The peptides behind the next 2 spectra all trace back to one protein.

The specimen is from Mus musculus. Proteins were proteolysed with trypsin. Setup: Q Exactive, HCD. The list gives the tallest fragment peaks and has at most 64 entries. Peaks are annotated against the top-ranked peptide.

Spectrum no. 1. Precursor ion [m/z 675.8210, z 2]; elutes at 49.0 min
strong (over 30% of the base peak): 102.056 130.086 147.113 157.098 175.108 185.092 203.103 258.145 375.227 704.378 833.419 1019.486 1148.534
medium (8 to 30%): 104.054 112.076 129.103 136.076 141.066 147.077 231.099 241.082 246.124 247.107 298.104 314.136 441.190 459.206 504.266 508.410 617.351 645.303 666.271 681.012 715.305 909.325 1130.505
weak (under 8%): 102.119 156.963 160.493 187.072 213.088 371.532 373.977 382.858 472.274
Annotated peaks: y1 +K at 147.113, y3 +VE at 375.227, y4 +E at 504.266, y5 +L at 617.351, y6 +S at 704.378, y7 +E at 833.419, y9 +GE at 1019.486, y10 +E at 1148.534, b2 +TT at 203.103, y1-18 at 129.103, y1-17 at 130.086, y2-18 at 258.145, b2-18 at 185.092, b3-18 at 314.136, a2 at 175.108, EG internal at 187.072, TE-18 internal at 213.088, TE internal at 231.099, EESL internal at 459.206, immonium E at 102.056
Top candidate: TTEGEESLEVEK [99%]

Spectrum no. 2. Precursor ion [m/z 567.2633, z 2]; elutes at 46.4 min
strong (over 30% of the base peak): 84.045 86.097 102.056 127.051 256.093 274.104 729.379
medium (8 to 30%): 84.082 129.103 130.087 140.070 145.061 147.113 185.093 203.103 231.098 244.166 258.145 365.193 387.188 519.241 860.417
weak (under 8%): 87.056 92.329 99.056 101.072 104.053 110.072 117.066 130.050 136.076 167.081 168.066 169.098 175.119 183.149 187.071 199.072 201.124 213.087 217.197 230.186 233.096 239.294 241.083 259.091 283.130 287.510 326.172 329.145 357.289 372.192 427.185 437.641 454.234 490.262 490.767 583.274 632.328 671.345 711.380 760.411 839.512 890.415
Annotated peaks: y1 +K at 147.113, y4 +DQE at 519.241, y5 +L at 632.328, y6 +P at 729.379, y6^2+ at 365.193, y7 +M at 860.417, b2 +GS at 145.061, b3 +E at 274.104, y1-18 at 129.103, y1-17 at 130.087, y2-18 at 258.145, y3-17 at 387.188, b2-18 at 127.051, b3-18 at 256.093, a2 at 117.066, PLD internal at 326.172, PLDQE internal at 583.274, immonium E-18 at 84.045, immonium K-17 at 84.082, immonium L/I at 86.097, immonium Q at 101.072, immonium E at 102.056, immonium M at 104.053
Top candidate: GSEMPLDQEK [99%]

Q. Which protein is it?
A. Paralemmin-3 (Palm3, A2TJV2).

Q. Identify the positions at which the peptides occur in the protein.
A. TTEGEESLEVEK (470-481), GSEMPLDQEK (510-519).

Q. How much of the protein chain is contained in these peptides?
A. The coverage comes to 22 of 734 residues, or 3%.